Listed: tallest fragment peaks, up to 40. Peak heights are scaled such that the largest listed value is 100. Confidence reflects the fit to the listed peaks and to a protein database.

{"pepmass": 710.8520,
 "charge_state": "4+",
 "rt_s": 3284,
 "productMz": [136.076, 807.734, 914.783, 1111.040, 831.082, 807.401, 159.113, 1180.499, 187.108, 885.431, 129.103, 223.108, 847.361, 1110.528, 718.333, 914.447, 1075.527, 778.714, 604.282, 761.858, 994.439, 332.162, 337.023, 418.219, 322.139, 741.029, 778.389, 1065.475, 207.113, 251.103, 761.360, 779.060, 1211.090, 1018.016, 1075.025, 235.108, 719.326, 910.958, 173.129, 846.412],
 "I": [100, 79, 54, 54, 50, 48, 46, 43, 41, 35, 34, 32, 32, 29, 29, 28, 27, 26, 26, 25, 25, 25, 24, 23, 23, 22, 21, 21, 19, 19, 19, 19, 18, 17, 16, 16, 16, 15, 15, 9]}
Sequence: VSYASLADVDKAVAAAKDAFENGEWGR, near certain
Modifications: none
Formula: C125H190N34O42
Calculated monoisotopic mass: 2839.3777 Da
Mass error: +0.4 ppm
Share of listed intensity explained: 72%
Backbone bonds with an ion: 16 of 26
Protein match: Mitochondrial 10-formyltetrahydrofolate dehydrogenase (ALDH1L2, Q3SY69)
Taxon: Homo sapiens
Annotation: Imm-Y = 136.076; y26+++ isotope = 914.783; y24+++ = 831.082; b8+ = 807.401; a2+ = 159.113; y10+ = 1180.499; b2+ = 187.108; y25+++ = 885.431; int. SY-CO = 223.108; y7+ = 847.361; y21++ = 1110.528; y6+ = 718.333; y26+++ = 914.447; y20++ isotope = 1075.527; y5+ = 604.282; y14++ isotope = 761.858; y8+ = 994.439; b3-H2O+ = 332.162; y3+ = 418.219; int. SYA = 322.139; y22+++ = 778.389; y9+ = 1065.475; int. YA-CO = 207.113; int. SY = 251.103; y14++ = 761.360; y20++ = 1075.025; int. YA = 235.108; y16++ = 846.412

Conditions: Biological source: Homo sapiens. The peptides come from proteins digested with trypsin. Which fragmentation method? HCD.